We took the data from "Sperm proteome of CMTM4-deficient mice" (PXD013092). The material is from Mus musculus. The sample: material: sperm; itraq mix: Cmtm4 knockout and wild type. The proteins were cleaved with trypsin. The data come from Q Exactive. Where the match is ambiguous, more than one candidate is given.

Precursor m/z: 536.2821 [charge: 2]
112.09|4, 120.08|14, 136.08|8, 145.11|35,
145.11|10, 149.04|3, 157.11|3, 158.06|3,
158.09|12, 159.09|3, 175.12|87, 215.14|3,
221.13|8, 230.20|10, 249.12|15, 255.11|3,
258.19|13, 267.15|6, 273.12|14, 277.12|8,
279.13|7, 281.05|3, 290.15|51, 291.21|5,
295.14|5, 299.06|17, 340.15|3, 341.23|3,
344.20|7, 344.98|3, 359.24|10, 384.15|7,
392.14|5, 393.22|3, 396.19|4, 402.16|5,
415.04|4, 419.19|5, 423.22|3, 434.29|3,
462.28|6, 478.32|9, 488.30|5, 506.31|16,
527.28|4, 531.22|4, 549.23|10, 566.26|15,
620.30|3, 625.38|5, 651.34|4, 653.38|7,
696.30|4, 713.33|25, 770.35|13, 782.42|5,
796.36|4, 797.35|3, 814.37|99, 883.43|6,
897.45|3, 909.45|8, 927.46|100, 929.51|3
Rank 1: (+144.10)-ITFFEDR
Match confidence: high, 99%
PTMs: an iTRAQ 4-plex tag on the N-terminus
Elemental formula: C47[13C]3H74N11[15N]O14
Calculated monoisotopic mass: 1070.5518 Da
Backbone bonds with an ion: 6 of 6
Order not shown by the fragments: none
Matched peaks: 112.09: R-NH3 immonium, 120.08: F immonium, 145.11: tag ion, 157.11: y1-H2O, 158.09: y1-NH3, 175.12: y1, 221.13: int TF-CO, 230.20: a1, 249.12: int TF, 258.19: b1, 267.15: int FF-CO, 273.12: y2-NH3, 277.12: int FE, 290.15: y2, 295.14: int FF, 341.23: b2-H2O, 359.24: b2, 392.14: int FED, 396.19: int TFF, 402.16: y3-NH3, 419.19: y3, 478.32: a3, 488.30: b3-H2O, 506.31: b3, 527.28: p-H2O(2+), 549.23: y4-NH3, 566.26: y4, 625.38: a4, 653.38: b4, 696.30: y5-NH3, 713.33: y5, 782.42: b5, 796.36: y6-H2O, 797.35: y6-NH3, 814.37: y6, 897.45: b6